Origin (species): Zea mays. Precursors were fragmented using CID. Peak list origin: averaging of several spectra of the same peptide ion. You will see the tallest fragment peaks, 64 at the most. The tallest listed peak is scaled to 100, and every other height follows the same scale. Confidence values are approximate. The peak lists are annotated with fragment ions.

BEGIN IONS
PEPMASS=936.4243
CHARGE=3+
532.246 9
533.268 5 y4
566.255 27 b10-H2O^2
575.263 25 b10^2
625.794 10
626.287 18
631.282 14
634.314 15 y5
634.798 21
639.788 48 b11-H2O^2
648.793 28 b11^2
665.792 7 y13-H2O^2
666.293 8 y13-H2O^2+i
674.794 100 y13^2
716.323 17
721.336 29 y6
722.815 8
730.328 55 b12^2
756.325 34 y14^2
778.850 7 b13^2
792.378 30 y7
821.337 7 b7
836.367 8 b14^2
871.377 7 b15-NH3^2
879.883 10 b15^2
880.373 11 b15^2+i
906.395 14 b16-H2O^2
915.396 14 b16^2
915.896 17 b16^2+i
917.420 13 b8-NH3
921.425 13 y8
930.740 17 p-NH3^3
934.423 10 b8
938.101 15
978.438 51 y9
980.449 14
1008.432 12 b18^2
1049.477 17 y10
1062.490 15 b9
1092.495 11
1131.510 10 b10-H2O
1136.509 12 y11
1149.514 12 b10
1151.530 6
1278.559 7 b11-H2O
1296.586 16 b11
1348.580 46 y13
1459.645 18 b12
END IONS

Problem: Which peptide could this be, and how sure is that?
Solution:
1. NFHTYGTLQSFYPDSAGEASTYTLH: 99%

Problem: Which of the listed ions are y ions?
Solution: y4, y5, y6, y7, y8, y9, y10, y11, y13 and y14.

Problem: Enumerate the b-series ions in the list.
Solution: b7, b8, b9, b10, b11, b12, b13, b14, b15, b16 and b18.

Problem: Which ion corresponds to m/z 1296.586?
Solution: m/z 1296.586 is identified as b11, representing the first 11 residues (NFHTYGTLQSF), charge 1+.

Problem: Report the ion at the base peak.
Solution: Ion: y13^2. m/z: 674.794. Corresponds to the last 13 residues (PDSAGEASTYTLH), charge 2+.